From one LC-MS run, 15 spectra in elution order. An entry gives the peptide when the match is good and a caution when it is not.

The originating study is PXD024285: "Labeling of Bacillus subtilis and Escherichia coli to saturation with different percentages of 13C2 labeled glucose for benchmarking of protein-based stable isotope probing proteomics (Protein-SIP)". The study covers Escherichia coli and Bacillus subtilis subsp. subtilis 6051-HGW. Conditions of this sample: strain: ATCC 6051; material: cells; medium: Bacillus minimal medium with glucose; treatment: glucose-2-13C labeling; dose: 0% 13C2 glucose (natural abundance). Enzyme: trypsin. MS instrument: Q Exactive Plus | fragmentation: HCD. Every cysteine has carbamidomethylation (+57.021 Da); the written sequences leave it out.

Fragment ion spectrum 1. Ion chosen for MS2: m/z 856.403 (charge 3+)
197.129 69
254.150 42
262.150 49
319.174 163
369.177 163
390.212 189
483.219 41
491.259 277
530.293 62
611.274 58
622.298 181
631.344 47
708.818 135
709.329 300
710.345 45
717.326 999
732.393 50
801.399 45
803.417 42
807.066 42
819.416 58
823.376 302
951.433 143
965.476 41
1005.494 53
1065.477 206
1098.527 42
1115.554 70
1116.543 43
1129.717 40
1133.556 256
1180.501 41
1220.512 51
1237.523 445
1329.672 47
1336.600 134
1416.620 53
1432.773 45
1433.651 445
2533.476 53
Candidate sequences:
* SSNKLTTSWGAPVGDNQNSMTAGSR at M+1 | firm, 99%
Mods: none
Elemental formula: C104H168N34O40S
Calculated mass: 2565.1878 Da
Peak assignments: 197.13 [int PV], 254.15 [int PVG], 262.15 [y2], 319.17 [y3], 369.18 [int PVGD], 390.21 [y4], 483.22 [int PVGDN], 491.26 [y5], 530.29 [b5], 622.30 [y6], 631.34 [b6], 708.82 [y14-NH3^2], 709.33 [y7], 717.33 [y14^2], 732.39 [b7], 801.40 [b8-H2O], 819.42 [b8], 823.38 [y8], 951.43 [y9], 1005.49 [b9], 1065.48 [y10], 1115.55 [b11-H2O], 1116.54 [b11-NH3], 1133.56 [b11], 1180.50 [y11], 1220.51 [y12-NH3], 1237.52 [y12], 1329.67 [b13], 1336.60 [y13], 1416.62 [y14-NH3], 1433.65 [y14]

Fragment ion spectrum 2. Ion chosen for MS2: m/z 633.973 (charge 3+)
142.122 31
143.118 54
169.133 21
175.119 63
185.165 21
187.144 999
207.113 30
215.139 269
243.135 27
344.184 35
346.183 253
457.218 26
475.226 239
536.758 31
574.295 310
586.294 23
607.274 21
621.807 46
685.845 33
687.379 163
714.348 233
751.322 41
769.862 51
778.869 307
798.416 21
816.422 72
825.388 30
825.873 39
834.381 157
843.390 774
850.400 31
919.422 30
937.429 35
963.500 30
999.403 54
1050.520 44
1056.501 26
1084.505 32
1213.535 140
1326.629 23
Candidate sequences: no reliable match

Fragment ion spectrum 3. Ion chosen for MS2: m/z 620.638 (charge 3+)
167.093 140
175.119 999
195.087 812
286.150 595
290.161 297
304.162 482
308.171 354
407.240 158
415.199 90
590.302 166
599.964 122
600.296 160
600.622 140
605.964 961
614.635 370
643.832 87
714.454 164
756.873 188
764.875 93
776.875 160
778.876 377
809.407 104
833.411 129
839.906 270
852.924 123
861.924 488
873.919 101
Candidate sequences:
* HGIVPIICVGETLEER and a calcium ion in place of two protons (+37.947 Da), position not fixed by the fragments | tentative, 40%
Peak assignments: 167.09 [a2], 175.12 [y1], 195.09 [b2], 286.15 [y2-H2O], 290.16 [b3-H2O], 304.16 [y2], 308.17 [b3], 407.24 [b4], 614.64 [prec-H2O^3], 776.88 [y13^2], 778.88 [b14^2], 833.41 [y14^2], 852.92 [y15-H2O^2], 861.92 [y15^2]

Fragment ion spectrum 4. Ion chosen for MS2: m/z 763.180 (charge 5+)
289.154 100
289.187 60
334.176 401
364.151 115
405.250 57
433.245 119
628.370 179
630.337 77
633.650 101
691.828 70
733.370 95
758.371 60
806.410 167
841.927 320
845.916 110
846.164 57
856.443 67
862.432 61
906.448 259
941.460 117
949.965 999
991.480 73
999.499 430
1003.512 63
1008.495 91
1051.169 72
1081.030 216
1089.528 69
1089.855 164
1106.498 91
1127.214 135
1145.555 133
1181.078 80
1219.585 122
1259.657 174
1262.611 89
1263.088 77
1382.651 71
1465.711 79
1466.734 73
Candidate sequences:
* SVFVLDEN[Deamidated]GKVVYAEYVSEATNHPNYEKPIEAAK | fair, 75%
Peak assignments: 289.19 [y3], 334.18 [b3], 364.15 [int YAE], 405.25 [a4], 433.25 [b4], 628.37 [y6], 630.34 [y11^2], 633.65 [y17^3], 806.41 [y14^2], 841.93 [y15^2], 906.45 [y16^2], 941.46 [y17-NH3^2], 949.97 [y17^2], 999.50 [y18^2], 1051.17 [y28^3], 1081.03 [y19^2], 1089.53 [y29^3], 1089.86 [y29^3 13C], 1127.21 [y30^3], 1145.56 [y20^2], 1181.08 [y21^2], 1259.66 [y11], 1262.61 [y22^2], 1382.65 [b25^2]

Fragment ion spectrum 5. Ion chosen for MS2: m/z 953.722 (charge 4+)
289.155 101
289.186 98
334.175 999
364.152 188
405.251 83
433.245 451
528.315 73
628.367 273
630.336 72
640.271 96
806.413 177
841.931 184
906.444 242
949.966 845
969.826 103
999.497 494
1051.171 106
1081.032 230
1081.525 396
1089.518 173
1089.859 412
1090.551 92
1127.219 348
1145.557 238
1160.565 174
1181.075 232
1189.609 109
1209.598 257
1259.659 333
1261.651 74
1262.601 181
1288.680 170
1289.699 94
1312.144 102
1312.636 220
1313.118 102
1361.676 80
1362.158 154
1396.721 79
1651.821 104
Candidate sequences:
* SVFVLDEN[Deamidated]GKVVYAEYVSEATNHPNYEKPIEAAK | good, 90%
Mods: deamidation on N8
Elemental formula: C172H259N41O57
Calculated mass: 3810.8629 Da
Peak assignments: 289.19 [y3], 334.18 [b3], 364.15 [int YAE], 405.25 [a4], 433.25 [b4], 528.32 [b5-H2O], 628.37 [y6], 630.34 [y11^2], 806.41 [y14^2], 841.93 [y15^2], 906.44 [y16^2], 949.97 [y17^2], 969.83 [y26^3], 999.50 [y18^2], 1051.17 [y28^3], 1081.03 [y19^2], 1081.53 [y19^2 13C], 1089.52 [y29^3], 1089.86 [y29^3 13C], 1090.55 [b10], 1127.22 [y30^3], 1145.56 [y20^2], 1181.08 [y21^2], 1189.61 [b11], 1259.66 [y11], 1262.60 [y22^2], 1288.68 [b12], 1312.14 [y23^2], 1312.64 [y23^2 13C], 1361.68 [y24^2], 1396.72 [y12], 1651.82 [b15]

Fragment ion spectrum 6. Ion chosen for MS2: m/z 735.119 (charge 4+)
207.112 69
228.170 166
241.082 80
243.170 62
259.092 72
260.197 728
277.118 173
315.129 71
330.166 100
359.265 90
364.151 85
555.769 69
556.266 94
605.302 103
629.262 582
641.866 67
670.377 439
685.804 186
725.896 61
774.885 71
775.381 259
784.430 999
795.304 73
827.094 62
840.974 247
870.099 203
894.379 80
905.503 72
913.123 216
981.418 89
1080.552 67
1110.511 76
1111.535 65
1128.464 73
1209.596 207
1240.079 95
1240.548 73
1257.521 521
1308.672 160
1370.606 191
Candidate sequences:
* SLEEGQEVSFEIVEGNRGPQASNVVKL with a sodium ion in place of a proton (+21.982 Da) (unlocalised) | good, 90%
Peak assignments: 228.17 [int VK], 243.17 [y2-NH3], 260.20 [y2], 277.12 [int FE], 315.13 [int GQE], 330.17 [b3], 359.27 [y3], 364.15 [int SFE], 641.87 [y12^2], 670.38 [y13^2], 725.90 [y14-H2O^2], 784.43 [y15^2], 795.30 [b7], 840.97 [y16^2], 870.10 [y24^3], 894.38 [b8], 905.50 [y17^2], 913.12 [y25^3], 981.42 [b9], 1128.46 [b10], 1240.55 [b23^2], 1257.52 [b11], 1370.61 [b12]

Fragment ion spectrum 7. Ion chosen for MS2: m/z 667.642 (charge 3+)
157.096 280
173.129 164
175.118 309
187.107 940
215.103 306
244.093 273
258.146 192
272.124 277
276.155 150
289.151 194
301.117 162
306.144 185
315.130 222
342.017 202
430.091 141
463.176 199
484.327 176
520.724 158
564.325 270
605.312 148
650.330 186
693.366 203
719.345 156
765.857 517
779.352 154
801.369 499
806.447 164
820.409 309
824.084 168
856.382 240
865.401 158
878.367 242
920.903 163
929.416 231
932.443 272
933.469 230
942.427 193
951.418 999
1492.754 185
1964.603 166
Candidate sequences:
* VGDQAPDFTVLTNSLEEK + a calcium ion in place of two protons (+37.947 Da) (site open) | good, 90%
Peak assignments: 157.10 [b2], 258.15 [y2-H2O], 272.12 [b3], 276.16 [y2], 315.13 [int DQA], 605.31 [y5], 719.35 [y6], 765.86 [y13^2], 801.37 [y14^2], 820.41 [y7], 856.38 [y15-H2O^2], 865.40 [y15^2], 942.43 [y17-H2O^2], 951.42 [y17^2]

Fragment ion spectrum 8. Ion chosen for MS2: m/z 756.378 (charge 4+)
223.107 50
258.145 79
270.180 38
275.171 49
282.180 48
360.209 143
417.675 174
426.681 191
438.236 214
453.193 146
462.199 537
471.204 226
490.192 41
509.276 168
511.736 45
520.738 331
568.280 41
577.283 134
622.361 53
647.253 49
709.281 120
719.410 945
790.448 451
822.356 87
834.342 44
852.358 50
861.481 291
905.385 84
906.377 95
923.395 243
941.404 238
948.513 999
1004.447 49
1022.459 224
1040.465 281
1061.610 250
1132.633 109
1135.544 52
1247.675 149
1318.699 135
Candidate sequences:
* QMYSTASTAVIVGGSSYADAISAAPLAYQK at M+1 | good, 90%
Mods: none
Elemental formula: C133H209N33O45S
Calculated mass: 3020.4801 Da
Peak assignments: 258.15 [y2-NH3], 270.18 [int IVG], 275.17 [y2], 282.18 [int APL], 360.21 [y6^2], 438.24 [y3], 509.28 [y4], 622.36 [y5], 719.41 [y6], 790.45 [y7], 852.36 [b8-H2O], 861.48 [y8], 923.40 [b9-H2O], 941.40 [b9], 948.51 [y9], 1022.46 [b10-H2O], 1040.47 [b10], 1061.61 [y10], 1132.63 [y11], 1135.54 [b11-H2O], 1247.68 [y12], 1318.70 [y13]

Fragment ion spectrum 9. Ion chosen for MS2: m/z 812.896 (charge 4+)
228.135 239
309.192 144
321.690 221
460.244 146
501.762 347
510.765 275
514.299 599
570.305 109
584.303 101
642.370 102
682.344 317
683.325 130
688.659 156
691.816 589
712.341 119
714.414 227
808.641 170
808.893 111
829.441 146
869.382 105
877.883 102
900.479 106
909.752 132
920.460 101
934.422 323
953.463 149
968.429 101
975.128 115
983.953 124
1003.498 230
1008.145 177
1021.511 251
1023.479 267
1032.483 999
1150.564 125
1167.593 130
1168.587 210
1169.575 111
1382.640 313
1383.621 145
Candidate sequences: no confident match

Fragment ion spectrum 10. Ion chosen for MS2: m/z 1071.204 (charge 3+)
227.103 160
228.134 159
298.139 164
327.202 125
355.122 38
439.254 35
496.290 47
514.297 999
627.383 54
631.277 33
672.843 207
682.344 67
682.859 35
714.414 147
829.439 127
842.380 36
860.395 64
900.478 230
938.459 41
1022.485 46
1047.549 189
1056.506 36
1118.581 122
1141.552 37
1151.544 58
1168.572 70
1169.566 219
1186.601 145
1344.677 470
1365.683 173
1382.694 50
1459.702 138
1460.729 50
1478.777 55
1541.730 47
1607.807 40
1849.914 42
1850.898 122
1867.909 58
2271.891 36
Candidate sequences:
* QVVPVHYN[Deamidated]TFPVIEQDPEAFADSLPGGVGK | good, 85%
Mods: deamidation on N8
Elemental formula: C147H219N35O46
Calculated mass: 3210.5873 Da
Peak assignments: 227.10 [int PE], 228.13 [b2], 298.14 [int PEA], 327.20 [b3], 439.25 [int PVIE], 514.30 [y6], 627.38 [y7], 672.84 [y14^2], 682.34 [int PVIEQD], 682.86 [b12-H2O^2], 714.41 [y8], 829.44 [y9], 900.48 [y10], 1022.49 [b9-NH3], 1047.55 [y11], 1118.58 [y12], 1168.57 [b10-H2O], 1169.57 [b10-NH3], 1344.68 [y14], 1365.68 [b12-NH3], 1459.70 [y15], 1478.78 [b13-NH3], 1607.81 [b14-NH3], 1849.91 [b16-H2O], 1850.90 [b16-NH3], 1867.91 [b16]

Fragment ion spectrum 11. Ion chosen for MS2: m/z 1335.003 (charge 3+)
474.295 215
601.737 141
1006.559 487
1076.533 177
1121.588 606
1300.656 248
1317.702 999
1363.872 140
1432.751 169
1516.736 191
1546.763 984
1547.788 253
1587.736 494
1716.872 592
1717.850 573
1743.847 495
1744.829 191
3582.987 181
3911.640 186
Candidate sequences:
* SGTLTYEAVHQLSEAGVGQSTAVGIGGDPVN[Deamidated]GTNFIDVLK | good, 90%
Mods: deamidation on N31
Elemental formula: C174H276N46O62
Calculated mass: 4001.9858 Da
Peak assignments: 474.30 [y4], 1006.56 [y9], 1121.59 [y10], 1300.66 [b12], 1317.70 [y12], 1432.75 [y13], 1516.74 [b14], 1546.76 [y15], 1587.74 [b15], 1716.87 [y17], 1743.85 [b17]

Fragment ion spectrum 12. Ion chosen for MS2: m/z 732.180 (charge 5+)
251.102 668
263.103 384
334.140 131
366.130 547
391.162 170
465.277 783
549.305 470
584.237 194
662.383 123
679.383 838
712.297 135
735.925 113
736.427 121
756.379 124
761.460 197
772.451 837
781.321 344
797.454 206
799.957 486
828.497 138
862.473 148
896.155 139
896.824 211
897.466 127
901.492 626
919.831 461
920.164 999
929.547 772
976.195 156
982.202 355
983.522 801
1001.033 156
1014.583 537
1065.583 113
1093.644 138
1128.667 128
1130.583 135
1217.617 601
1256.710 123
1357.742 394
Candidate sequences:
* SYDFAQSVATDEVLKSDTVGAITEILEPVKETAK at M+2 | good, 90%
Mods: none
Elemental formula: C161H260N38O58
Calculated mass: 3653.8564 Da
Peak assignments: 251.10 [b2], 263.10 [int DF], 334.14 [int DFA], 366.13 [b3], 584.24 [b5], 679.38 [y12^2], 712.30 [b6], 735.93 [y13^2], 736.43 [y13^2 13C], 772.45 [y7], 781.32 [b7-H2O], 799.96 [y15^2], 862.47 [y24^3], 896.16 [y25^3], 901.49 [y8], 919.83 [y26^3], 920.16 [y26^3 13C], 1001.03 [y19^2], 1014.58 [y9], 1256.71 [y11], 1357.74 [y12]

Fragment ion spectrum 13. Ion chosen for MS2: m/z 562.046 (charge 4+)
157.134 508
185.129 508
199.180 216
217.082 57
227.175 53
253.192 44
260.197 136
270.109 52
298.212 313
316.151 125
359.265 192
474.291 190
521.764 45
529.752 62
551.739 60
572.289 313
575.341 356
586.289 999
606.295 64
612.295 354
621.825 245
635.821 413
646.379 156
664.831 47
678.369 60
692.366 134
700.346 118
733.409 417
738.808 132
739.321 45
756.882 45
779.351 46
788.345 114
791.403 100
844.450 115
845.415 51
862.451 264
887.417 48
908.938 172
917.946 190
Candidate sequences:
* IALLPGDGIGPEVLESATDVLK plus a potassium ion in place of a proton (+37.956 Da), site not determined | tentative, 40%
Peak assignments: 157.13 [a2], 185.13 [b2], 199.18 [int LL-CO], 217.08 [int ES], 227.18 [int LL], 260.20 [y2], 270.11 [int PGD], 298.21 [b3], 316.15 [int TDV], 359.27 [y3], 474.29 [y4], 575.34 [y5], 612.30 [y11-H2O^2], 646.38 [y6], 733.41 [y7], 862.45 [y8], 908.94 [y18-H2O^2], 917.95 [y18^2]

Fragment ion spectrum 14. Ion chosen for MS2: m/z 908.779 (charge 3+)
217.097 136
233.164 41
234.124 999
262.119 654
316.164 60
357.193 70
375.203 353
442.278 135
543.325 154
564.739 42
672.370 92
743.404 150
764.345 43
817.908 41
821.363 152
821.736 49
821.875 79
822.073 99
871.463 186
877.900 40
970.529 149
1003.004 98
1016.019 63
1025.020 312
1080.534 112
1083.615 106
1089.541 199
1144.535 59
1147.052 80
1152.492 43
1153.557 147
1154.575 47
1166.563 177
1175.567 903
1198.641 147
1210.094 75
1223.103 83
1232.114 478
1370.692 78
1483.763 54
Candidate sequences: no confident match

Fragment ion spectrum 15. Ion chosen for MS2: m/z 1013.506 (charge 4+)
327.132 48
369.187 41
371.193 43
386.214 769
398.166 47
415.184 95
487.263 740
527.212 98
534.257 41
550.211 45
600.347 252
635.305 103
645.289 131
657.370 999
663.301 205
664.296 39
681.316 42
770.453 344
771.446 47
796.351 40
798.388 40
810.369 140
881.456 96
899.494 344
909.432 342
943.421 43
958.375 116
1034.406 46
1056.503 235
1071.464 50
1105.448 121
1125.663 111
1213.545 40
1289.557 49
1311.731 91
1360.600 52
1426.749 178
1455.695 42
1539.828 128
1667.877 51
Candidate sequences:
* EYAEGIFVFPNDAETGSDALAALQLDDAILELGLTPNR at M+2 | fair, 80%
* EYAEGIFVFPN[Deamidated]DAETGSDALAALQLDDAILELGLTPNR at M+1 | speculative, 5%
A deamidated peptide is hard to tell from a heavier isotope of the unmodified one.
Peak assignments (top candidate): 327.13 [int PND], 369.19 [y3-NH3], 371.19 [int AEGI], 386.21 [y3], 398.17 [int PNDA], 415.18 [int LDDA], 487.26 [y4], 527.21 [int PNDAE], 550.21 [b5], 600.35 [y5], 635.31 [a6], 645.29 [b6-H2O], 657.37 [y6], 663.30 [b6], 770.45 [y7], 810.37 [b7], 899.49 [y8], 909.43 [b8], 1056.50 [b9], 1125.66 [y10], 1311.73 [y12], 1426.75 [y13], 1539.83 [y14], 1667.88 [y15]